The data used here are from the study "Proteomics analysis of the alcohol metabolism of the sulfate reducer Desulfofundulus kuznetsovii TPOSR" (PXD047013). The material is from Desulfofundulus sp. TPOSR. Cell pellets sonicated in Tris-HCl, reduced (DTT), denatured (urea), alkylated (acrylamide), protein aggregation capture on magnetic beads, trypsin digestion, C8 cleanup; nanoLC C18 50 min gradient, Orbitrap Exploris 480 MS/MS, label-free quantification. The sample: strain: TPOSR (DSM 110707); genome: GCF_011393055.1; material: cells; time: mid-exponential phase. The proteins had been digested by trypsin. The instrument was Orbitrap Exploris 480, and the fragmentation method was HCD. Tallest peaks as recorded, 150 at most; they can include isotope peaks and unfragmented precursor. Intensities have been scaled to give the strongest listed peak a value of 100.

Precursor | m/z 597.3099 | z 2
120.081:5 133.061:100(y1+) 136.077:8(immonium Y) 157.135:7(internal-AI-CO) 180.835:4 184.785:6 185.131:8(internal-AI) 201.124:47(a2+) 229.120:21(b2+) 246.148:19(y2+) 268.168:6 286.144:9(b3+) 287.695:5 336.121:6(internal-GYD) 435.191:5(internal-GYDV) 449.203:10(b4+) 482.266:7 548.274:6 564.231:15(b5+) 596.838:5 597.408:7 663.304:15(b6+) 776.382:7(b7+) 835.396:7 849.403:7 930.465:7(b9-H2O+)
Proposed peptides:
* DLGYDVITAIN | secure
Modified residues: none
Molecular formula: C53H84N12O19
Calculated mass: 1192.5976 Da
Precursor error: +6.4 ppm
Intensity explained: 81%
Bond coverage: 8 of 10
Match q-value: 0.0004
Protein: NADPH-dependent 2,4-dienoyl-CoA reductase, sulfur reductase (SAMN02745219_01747, A0A1M6GIJ0)
Protein positions: 357-367
Peptide ends: one end was not made by the enzyme